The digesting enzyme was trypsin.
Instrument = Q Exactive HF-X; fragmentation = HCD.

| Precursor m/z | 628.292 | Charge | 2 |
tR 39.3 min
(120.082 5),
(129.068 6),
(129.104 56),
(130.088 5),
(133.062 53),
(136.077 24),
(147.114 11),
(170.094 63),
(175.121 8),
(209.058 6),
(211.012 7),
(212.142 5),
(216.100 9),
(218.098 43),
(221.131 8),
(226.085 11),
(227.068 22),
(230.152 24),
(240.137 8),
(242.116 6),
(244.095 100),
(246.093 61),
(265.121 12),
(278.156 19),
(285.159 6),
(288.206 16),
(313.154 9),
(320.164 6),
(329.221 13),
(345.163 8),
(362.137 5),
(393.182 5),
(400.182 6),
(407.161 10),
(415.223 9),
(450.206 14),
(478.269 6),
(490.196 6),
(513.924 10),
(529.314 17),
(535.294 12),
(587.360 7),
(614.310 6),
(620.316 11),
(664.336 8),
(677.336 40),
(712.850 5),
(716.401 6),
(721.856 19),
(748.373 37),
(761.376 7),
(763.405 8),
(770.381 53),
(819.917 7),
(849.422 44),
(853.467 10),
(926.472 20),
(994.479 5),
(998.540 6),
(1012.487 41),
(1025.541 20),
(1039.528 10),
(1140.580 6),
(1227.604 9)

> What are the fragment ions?
129.104 is y1-H2O, 130.088 is y1-NH3, 136.077 is Imm-Y, 147.114 is y1, 216.100 is a2, 226.085 is b2-H2O, 227.068 is b2-NH3, 244.095 is b2, 278.156 is y2, 285.159 is internal GGLG, 393.182 is y3, 407.161 is b3, 450.206 is y4, 490.196 is b4-H2O, 620.316 is y6, 677.336 is y7, 748.373 is y8, 849.422 is y9, 994.479 is y10-H2O, 1012.487 is y10

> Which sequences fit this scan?
1. DQYTAGGLGDMK [99%]
Probably mixed in: TKVYVEGPFSK/2 at m/z 627.84, with 230.152 is b2, 329.221 is b3, 478.269 is y4, 535.294 is y5, 664.336 is y6, 763.405 is y7, 926.472 is y8, 1025.541 is y9